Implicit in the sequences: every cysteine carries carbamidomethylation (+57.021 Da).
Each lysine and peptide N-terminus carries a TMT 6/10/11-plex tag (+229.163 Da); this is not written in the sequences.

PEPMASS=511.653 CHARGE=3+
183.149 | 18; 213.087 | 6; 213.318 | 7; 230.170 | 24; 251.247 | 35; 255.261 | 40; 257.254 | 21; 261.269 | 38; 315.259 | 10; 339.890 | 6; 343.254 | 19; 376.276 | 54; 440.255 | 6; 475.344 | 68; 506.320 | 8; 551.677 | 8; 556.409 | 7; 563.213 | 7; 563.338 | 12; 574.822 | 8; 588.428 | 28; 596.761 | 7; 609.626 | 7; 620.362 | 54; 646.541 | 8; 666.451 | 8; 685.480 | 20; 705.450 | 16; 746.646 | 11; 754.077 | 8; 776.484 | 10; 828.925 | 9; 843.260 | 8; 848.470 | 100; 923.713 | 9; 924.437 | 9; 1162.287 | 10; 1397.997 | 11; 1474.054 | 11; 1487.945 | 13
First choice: LYGGLDPLVK - 0.99
PTMs: only the fixed ones | Formula: C67[13C]8H123N13[15N]2O18 | Calculated mass: 1531.9380 Da | Share of listed intensity explained: 53% | Cleavages seen: 8 of 9 | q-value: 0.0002 | Observed mass: 1531.937 Da | Residues whose order the peaks leave open: L5-D6
Peaks accounted for: 376.276 -> y(1) | 475.344 -> y(2) | 588.428 -> y(3) | 685.480 -> y(4) | 343.254 -> b(1) | 506.320 -> b(2) | 563.338 -> b(3) | 620.362 -> b(4) | 848.470 -> b(6) | 315.259 -> a(1) | 213.087 -> internal DP | 230.170 -> tag ion

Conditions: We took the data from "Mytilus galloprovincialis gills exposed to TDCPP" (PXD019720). The sample originates from Mytilus galloprovincialis. The protease used was trypsin. Instrument = LTQ Orbitrap Elite.